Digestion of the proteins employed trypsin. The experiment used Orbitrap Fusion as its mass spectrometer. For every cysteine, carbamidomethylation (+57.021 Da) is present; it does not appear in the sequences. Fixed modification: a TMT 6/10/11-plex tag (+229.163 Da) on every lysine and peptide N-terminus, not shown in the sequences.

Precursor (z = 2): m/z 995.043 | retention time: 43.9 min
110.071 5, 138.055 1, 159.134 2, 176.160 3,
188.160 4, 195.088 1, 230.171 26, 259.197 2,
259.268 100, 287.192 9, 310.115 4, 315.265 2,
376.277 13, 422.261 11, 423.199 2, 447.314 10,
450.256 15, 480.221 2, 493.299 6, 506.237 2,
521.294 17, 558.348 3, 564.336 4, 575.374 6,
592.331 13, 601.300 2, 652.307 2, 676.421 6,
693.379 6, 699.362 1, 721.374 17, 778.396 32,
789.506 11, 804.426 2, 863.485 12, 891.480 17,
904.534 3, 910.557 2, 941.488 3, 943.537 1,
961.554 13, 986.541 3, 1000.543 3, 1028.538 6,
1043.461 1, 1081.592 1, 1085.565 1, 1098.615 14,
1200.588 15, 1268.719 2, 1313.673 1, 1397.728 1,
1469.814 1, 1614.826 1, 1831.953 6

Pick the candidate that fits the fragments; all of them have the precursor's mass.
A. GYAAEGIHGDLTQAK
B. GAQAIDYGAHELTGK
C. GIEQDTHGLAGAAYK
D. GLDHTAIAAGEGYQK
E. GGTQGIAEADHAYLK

GYAAEGIHGDLTQAK (A). Matching the b and y ions to the spectrum gives 20 for A, 3 for B, 2 for C, 2 for D and 2 for E.

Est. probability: 99%
Labelled peaks:
mz,ion
376.277,y1
447.314,y2
575.374,y3
676.421,y4
789.506,y5
904.534,y6
961.554,y7
1098.615,y8
1268.719,y10
287.192,b1
450.256,b2
521.294,b3
592.331,b4
721.374,b5
778.396,b6
891.480,b7
1028.538,b8
1085.565,b9
1200.588,b10
1313.673,b11
558.348,y3-NH3
943.537,y7-H2O
1081.592,y8-NH3
259.197,a1
422.261,a2
493.299,a3
564.336,a4
693.379,a5
863.485,a7
1000.543,a8
986.541,prec-NH3++
195.088,HG internal
310.115,HGD internal
423.199,IHGD internal
110.071,imm H
230.171,tag ion